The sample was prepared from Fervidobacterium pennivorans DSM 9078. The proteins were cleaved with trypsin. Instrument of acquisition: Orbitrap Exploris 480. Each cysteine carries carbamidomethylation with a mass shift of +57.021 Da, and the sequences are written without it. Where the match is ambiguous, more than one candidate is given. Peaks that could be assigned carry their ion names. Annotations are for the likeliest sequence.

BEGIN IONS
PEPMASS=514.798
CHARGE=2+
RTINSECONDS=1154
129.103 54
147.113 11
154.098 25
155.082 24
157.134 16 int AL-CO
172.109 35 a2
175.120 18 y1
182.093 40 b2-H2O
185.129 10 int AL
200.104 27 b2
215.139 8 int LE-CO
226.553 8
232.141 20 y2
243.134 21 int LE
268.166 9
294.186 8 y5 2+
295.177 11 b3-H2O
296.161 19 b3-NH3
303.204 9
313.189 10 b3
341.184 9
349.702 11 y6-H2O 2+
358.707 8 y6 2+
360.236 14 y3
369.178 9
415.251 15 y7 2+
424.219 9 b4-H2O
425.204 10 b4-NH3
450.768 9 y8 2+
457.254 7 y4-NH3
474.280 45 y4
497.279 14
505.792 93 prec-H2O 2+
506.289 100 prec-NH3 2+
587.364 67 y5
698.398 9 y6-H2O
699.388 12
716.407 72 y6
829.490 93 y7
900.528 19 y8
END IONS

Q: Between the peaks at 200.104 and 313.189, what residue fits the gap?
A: gap=113.085; residue=leucine or isoleucine (L/I); residue mass=113.084

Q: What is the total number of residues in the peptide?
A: 9 residues in total.

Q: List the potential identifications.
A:
#1 QALELNKGR - 0.99

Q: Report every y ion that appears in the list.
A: y1, y2, y3, y4, y5, y6, y7 and y8.